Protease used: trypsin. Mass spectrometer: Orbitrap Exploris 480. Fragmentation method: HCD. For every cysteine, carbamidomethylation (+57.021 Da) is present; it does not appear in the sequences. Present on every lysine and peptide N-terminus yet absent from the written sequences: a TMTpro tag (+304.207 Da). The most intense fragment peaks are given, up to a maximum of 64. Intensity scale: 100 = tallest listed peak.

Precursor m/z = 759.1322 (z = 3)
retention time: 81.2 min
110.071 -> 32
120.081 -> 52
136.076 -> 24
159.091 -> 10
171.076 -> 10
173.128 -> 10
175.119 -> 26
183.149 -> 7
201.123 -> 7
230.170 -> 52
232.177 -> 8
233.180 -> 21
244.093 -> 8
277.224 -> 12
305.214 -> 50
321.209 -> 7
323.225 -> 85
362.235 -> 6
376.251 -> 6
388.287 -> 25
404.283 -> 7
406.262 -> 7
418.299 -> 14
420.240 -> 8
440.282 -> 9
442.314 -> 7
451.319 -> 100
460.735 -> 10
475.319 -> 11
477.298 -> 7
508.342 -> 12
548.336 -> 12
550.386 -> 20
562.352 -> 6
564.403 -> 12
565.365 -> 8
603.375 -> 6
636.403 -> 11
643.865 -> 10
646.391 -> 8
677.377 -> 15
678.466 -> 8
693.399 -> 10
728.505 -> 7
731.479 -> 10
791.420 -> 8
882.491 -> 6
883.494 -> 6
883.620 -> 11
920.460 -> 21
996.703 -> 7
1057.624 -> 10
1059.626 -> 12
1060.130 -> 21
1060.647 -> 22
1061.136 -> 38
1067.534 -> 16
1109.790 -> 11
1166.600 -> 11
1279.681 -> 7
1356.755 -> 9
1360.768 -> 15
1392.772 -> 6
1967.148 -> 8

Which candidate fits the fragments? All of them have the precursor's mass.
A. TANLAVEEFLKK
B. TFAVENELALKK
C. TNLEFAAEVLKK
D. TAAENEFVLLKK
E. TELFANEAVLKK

D.

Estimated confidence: 0.99
Fragment matches:
* 120.081 = F immonium
* 305.214 = cleaved tag
* 406.262 = b1+
* 442.314 = y2++
* 451.319 = y1+
* 477.298 = b2+
* 548.336 = b3+
* 677.377 = b4+
* 678.466 = y6++
* 791.420 = b5+
* 883.620 = y2+
* 920.460 = b6+
* 996.703 = y3+
* 1067.534 = b7+
* 1109.790 = y4+
* 1166.600 = b8+
* 1279.681 = b9+
* 1392.772 = b10+